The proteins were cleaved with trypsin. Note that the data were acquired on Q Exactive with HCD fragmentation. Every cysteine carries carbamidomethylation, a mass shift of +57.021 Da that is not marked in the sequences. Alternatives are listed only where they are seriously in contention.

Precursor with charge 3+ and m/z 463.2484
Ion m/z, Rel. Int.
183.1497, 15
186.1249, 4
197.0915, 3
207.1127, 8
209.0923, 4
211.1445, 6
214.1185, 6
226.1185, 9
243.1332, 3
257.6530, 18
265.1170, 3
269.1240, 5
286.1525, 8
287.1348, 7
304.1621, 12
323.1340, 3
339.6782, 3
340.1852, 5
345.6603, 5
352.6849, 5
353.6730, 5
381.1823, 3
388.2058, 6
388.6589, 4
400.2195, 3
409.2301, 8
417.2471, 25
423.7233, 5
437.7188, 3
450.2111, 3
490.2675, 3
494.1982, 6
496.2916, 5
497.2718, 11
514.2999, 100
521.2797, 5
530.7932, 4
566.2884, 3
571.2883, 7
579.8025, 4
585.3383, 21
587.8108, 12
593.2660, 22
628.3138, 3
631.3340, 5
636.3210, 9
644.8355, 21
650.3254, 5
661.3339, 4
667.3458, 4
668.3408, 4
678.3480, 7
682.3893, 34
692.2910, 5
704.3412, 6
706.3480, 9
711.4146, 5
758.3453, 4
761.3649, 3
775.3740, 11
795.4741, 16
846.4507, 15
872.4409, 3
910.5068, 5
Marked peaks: 183.1497 (internal-LP-CO), 186.1249 (a2), 197.0915 (b2-NH3), 211.1445 (internal-LP), 214.1185 (b2), 243.1332 (internal-IE), 257.6530 (y4²⁺), 286.1525 (y2-H2O), 287.1348 (y2-NH3), 304.1621 (y2), 340.1852 (internal-PIE), 400.2195 (y3-NH3), 417.2471 (y3), 437.7188 (b8²⁺), 494.1982 (internal-NNKD(na)), 496.2916 (y4-H2O), 497.2718 (y4-NH3), 514.2999 (y4), 530.7932 (y9²⁺), 585.3383 (y5), 587.8108 (y10²⁺), 593.2660 (b5), 636.3210 (y11-NH3²⁺), 644.8355 (y11²⁺), 682.3893 (y6), 706.3480 (b6), 795.4741 (y7)
Suggested sequence: VNNKDLPAPIER, carrying a sodium ion in place of a proton (+21.982 Da) at an undetermined site
Reliability: 0.90
Alternatives: none found